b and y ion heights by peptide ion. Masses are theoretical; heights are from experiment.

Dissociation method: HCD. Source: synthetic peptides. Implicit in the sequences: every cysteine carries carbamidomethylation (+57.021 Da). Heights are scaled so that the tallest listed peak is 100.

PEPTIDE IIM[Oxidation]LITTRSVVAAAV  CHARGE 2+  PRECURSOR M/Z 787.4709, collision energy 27
118.086 / 7 "y1"; 189.123 / 43 "y2"
227.175 / 18 "b2"; 260.160 / 13 "y3"
331.198 / 17 "y4"; 374.211 / 66 "b3"
430.266 / 8 "y5"; 479.791 / 9 "b8++"
487.295 / 37 "b4"; 523.307 / 32 "b9++"
572.842 / 36 "b10++"; 600.379 / 21 "b5"
622.376 / 100 "b11++"; 657.894 / 91 "b12++"
693.413 / 31 "b13++"; 701.427 / 5 "b6"
728.931 / 6 "b14++"; 772.468 / 4 "y8"
873.515 / 7 "y9"; 958.575 / 10 "b8"
974.563 / 35 "y10"; 1045.607 / 13 "b9"
1087.647 / 17 "y11"; 1144.676 / 57 "b10"
1200.731 / 15 "y12"; 1243.744 / 45 "b11"
1314.781 / 26 "b12"; 1347.766 / 8 "y13"
1385.818 / 15 "b13"; 1456.856 / 3 "b14"

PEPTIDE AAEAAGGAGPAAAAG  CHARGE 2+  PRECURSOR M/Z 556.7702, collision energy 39
143.081 / 100 "b2"; 147.076 / 67 "y2"
218.114 / 9 "y3"; 272.124 / 67 "b3"
289.151 / 3 "y4"; 343.161 / 32 "b4"
414.198 / 20 "b5"; 471.220 / 4 "b6"
528.241 / 16 "b7"; 599.278 / 20 "b8"
656.300 / 66 "b9"; 753.353 / 9 "b10"
824.390 / 30 "b11"; 895.427 / 9 "b12"

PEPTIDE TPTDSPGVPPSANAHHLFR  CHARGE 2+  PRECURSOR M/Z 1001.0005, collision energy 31
175.119 / 2 "y1"; 199.108 / 5 "b2"
322.187 / 3 "y2"; 415.182 / 6 "b4"
435.271 / 3 "y3"; 502.214 / 11 "b5"
572.330 / 5 "y4"; 575.299 / 4 "y10++"
623.826 / 29 "y11++"; 656.289 / 4 "b7"
750.397 / 5 "y14++"; 755.357 / 11 "b8"
780.426 / 2 "y6"; 894.469 / 2 "y7"
965.506 / 2 "y8"; 1052.538 / 1 "y9"
1149.591 / 8 "y10"; 1246.644 / 100 "y11"
1345.712 / 3 "y12"; 1402.734 / 3 "y13"
1499.787 / 15 "y14"; 1586.819 / 3 "y15"

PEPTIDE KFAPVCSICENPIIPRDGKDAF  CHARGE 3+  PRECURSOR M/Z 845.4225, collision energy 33
166.086 / 20 "y1"; 237.123 / 7 "y2"
272.168 / 1 "b5++"; 276.171 / 9 "b2"
347.208 / 39 "b3"; 395.699 / 3 "b7++"
444.261 / 3 "b4"; 452.241 / 1 "b8++"
453.227 / 12 "y8++"; 480.245 / 2 "y4"
509.769 / 7 "y9++"; 537.267 / 7 "y5"
543.329 / 15 "b5"; 566.311 / 1 "y10++"
596.778 / 4 "b10++"; 614.838 / 22 "y11++"
652.294 / 5 "y6"; 653.800 / 7 "b11++"
671.859 / 1 "y12++"; 702.326 / 6 "b12++"
703.360 / 10 "b6"; 736.381 / 2 "y13++"
790.392 / 17 "b7"; 808.395 / 4 "y7"
816.396 / 2 "y14++"; 903.476 / 25 "b8"
905.448 / 100 "y8"; 996.469 / 3 "y17++"
1018.532 / 41 "y9"; 1063.506 / 9 "b9"
1094.530 / 4 "y19++"; 1130.048 / 1 "y20++"
1131.616 / 13 "y10"; 1192.549 / 11 "b10"
1228.668 / 42 "y11"; 1306.592 / 15 "b11"
1342.711 / 7 "y12"; 1471.754 / 2 "y13"

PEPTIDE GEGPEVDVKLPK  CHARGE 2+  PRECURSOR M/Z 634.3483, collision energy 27
147.113 / 3 "y1"; 187.071 / 8 "b2"
244.093 / 3 "b3"; 244.166 / 36 "y2"
357.250 / 9 "y3"; 470.188 / 3 "b5"
485.345 / 5 "y4"; 512.805 / 36 "y9++"
541.316 / 100 "y10++"; 569.257 / 5 "b6"
584.413 / 7 "y5"; 605.838 / 4 "y11++"
684.284 / 3 "b7"; 699.440 / 22 "y6"
783.352 / 4 "b8"; 798.508 / 13 "y7"
911.447 / 4 "b9"; 927.551 / 5 "y8"
1024.531 / 22 "b10"; 1081.625 / 9 "y10"

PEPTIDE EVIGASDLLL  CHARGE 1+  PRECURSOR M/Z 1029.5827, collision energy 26
245.186 / 5 "y2"; 342.202 / 6 "b3"
470.261 / 10 "b5"; 557.293 / 32 "b6"
672.320 / 55 "b7"; 688.388 / 6 "y7"
785.404 / 100 "b8"; 801.472 / 15 "y8"
898.488 / 56 "b9"

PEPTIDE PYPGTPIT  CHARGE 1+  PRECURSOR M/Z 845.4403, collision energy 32
261.123 / 47 "b2"; 330.202 / 84 "y3"
358.176 / 3 "b3"; 431.250 / 12 "y4"
516.245 / 21 "b5"; 585.324 / 100 "y6"
613.298 / 3 "b6"; 726.382 / 4 "b7"
748.388 / 13 "y7"

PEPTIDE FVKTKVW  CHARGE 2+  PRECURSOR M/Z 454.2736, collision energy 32
205.097 / 42 "y1"; 247.144 / 19 "b2"
304.166 / 16 "y2"; 331.205 / 19 "y5++"
352.229 / 3 "b6++"; 375.239 / 6 "b3"
380.739 / 15 "y6++"; 432.261 / 14 "y3"
476.287 / 9 "b4"; 533.308 / 26 "y4"
604.382 / 8 "b5"; 661.403 / 100 "y5"
703.450 / 15 "b6"; 760.472 / 14 "y6"